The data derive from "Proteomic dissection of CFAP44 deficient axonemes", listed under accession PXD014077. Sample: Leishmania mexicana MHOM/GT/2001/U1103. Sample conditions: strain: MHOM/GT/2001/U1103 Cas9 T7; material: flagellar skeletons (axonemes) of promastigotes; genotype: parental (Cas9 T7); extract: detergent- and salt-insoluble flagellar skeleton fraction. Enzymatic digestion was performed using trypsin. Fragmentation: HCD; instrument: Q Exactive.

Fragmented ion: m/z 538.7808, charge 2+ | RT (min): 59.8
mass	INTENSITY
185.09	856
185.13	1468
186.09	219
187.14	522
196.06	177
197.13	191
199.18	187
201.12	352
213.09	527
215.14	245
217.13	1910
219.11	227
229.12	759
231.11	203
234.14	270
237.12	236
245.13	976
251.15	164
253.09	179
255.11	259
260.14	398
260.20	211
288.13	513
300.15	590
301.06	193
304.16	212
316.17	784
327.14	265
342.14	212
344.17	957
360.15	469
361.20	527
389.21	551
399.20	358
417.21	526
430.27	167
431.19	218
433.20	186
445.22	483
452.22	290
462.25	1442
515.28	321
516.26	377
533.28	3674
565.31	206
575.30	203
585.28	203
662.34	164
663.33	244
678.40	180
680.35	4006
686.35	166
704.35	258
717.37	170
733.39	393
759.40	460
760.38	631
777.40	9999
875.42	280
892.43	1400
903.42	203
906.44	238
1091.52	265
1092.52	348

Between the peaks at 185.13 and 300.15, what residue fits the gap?
Here the gap is 115.02, a match for aspartate (D) with its residue mass of 115.03.

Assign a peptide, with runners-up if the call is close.
AIDPFATWR
Certainty: 99%

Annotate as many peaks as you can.
185.09 = int. DP-28, 185.13 = b2, 201.12 = int. ID-28, 213.09 = int. DP, 217.13 = int. PF-28, 219.11 = int. FA, 229.12 = int. ID, 245.13 = int. PF, 260.14 = int. TW-28, 288.13 = int. TW, 300.15 = b3, 316.17 = int. PFA, 344.17 = y2-17, 360.15 = int. DPF, 361.20 = y2, 389.21 = y6^2, 417.21 = int. PFAT, 431.19 = int. DPFA, 445.22 = y3-17, 462.25 = y3, 515.28 = y4-18, 516.26 = y4-17, 533.28 = y4, 662.34 = y5-18, 663.33 = y5-17, 680.35 = y5, 759.40 = y6-18, 760.38 = y6-17, 777.40 = y6, 892.43 = y7

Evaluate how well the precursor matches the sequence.
The theoretical m/z is 538.7798, which gives an error of +1.8 ppm.